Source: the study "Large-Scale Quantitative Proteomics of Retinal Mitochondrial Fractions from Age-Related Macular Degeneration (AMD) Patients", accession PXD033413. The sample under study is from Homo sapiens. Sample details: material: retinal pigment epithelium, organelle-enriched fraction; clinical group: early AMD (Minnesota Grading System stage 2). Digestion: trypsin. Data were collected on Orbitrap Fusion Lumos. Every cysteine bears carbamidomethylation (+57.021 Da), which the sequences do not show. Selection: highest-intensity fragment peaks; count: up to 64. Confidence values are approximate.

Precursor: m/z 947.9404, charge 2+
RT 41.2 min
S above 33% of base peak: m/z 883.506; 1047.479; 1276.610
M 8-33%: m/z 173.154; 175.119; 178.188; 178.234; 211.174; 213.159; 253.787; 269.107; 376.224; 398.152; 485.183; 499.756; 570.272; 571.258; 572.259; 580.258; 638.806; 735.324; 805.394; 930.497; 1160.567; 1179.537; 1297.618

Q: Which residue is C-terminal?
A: R, arginine.

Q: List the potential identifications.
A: MHESLHLFNSICNHR
How sure: confident, 99%

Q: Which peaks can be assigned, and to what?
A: 175.119: y1; 1047.479: y8; 1160.567: y9; 1297.618: y10; 269.107: b2; 398.152: b3; 485.183: b4; 735.324: b6; 580.258: b5-H2O; 1179.537: b10-NH3